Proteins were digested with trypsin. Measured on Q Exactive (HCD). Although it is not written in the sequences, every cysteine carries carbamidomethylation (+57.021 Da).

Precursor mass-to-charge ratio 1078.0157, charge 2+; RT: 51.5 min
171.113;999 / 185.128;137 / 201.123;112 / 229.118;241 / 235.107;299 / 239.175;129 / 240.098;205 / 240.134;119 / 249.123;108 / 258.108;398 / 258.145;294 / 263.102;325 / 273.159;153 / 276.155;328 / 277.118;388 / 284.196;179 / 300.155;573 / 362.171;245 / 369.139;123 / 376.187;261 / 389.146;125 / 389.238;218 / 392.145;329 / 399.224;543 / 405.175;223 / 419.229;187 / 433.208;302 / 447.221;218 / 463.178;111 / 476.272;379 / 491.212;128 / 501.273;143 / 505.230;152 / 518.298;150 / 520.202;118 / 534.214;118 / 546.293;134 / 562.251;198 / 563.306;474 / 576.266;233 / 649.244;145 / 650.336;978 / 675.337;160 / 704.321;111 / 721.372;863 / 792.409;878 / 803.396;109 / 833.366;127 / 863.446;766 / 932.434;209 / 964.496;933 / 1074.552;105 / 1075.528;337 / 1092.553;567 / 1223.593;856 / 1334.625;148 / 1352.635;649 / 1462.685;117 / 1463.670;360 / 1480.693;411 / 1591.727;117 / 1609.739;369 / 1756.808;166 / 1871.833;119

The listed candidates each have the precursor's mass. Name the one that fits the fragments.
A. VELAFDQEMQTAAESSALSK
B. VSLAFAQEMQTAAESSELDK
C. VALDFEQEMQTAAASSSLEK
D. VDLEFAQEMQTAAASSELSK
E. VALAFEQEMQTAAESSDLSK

Candidate C. The number of matched b and y ions is 12 for A, 1 for B, 23 for C, 14 for D and 3 for E.

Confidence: very strong, 99%
Ion assignments: 276.155 is y2, 389.238 is y3, 476.272 is y4, 563.306 is y5, 650.336 is y6, 721.372 is y7, 792.409 is y8, 863.446 is y9, 964.496 is y10, 1092.553 is y11, 1223.593 is y12, 1352.635 is y13, 1480.693 is y14, 1609.739 is y15, 1756.808 is y16, 1871.833 is y17, 171.113 is b2, 284.196 is b3, 399.224 is b4, 546.293 is b5, 675.337 is b6, 803.396 is b7, 932.434 is b8, 258.145 is y2-H2O, 1074.552 is y11-H2O, 1075.528 is y11-NH3, 1334.625 is y13-H2O, 1462.685 is y14-H2O, 1463.670 is y14-NH3, 1591.727 is y15-H2O, 518.298 is a5, 185.128 is int AL, 201.123 is int SL, 229.118 is int LD, 235.107 is int DF-CO, 240.098 is int EQ-H2O, 249.123 is int FE-CO, 258.108 is int EQ, 263.102 is int DF, 277.118 is int FE, 300.155 is int ALD, 376.187 is int LDF, 389.146 is int QEM, 392.145 is int DFE, 405.175 is int FEQ, 447.221 is int ALDF, 505.230 is int LDFE, 520.202 is int DFEQ